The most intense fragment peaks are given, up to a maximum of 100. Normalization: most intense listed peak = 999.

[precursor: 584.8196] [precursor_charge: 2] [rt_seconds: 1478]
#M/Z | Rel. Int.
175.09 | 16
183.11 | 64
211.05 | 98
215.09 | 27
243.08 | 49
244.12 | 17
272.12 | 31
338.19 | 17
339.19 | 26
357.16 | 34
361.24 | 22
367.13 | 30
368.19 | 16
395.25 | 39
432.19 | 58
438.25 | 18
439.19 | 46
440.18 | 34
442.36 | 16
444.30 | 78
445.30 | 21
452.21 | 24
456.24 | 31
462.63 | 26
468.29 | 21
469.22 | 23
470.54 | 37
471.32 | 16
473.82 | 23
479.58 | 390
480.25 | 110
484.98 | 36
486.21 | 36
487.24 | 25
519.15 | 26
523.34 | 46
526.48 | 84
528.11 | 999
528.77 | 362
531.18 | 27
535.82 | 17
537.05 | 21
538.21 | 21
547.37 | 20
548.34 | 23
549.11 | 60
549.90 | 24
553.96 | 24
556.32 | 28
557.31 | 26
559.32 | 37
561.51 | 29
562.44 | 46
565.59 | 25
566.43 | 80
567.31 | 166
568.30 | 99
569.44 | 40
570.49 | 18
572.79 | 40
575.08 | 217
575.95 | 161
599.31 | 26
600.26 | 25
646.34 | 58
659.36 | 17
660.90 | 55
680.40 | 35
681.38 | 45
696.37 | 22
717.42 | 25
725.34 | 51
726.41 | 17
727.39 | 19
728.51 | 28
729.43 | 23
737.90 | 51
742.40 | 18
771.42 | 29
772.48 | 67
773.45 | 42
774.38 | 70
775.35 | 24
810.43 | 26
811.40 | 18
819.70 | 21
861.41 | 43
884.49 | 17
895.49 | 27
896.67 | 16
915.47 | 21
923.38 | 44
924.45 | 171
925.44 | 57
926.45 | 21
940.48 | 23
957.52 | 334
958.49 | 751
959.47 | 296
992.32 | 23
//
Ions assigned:
y1 +R 175.09
y4 +GLV 444.30
y5 +N[+0.9840] 559.32
y6 +S 646.34
y7 +A 717.42
y8 +G 774.38
y9 +S 861.41
y10 +P 958.49
y10^2 479.58
y11^2 +P 528.11
b2 +LP 211.05
b4 +PS 395.25
b5 +G 452.21
b6 +A 523.34
b8 +SN[+0.9840] 725.34
b10 +GL 895.49
y10-18 940.48
a2 183.11
y4 isotope 445.30
b8 isotope 726.41
y8 isotope 775.35
b10 isotope 896.67
y10 isotope 959.47
Leading candidate: LPPSGASN[+0.9840]GLVR - 99%
Mods: deamidation on N8
Chemical formula: C50H85N15O17
Monoisotopic mass: 1167.6248 Da
Precursor mass error: -0.1 ppm
Intensity explained: 46%
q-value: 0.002
Measured neutral mass: 1167.625 Da

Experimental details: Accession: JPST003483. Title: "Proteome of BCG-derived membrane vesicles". The sample material stems from Mycobacterium tuberculosis variant bovis BCG. Digestion was done with trypsin. Mass spectrometer: LTQ Orbitrap Velos Pro. Fragment m/z values are accurate only to about 0.5.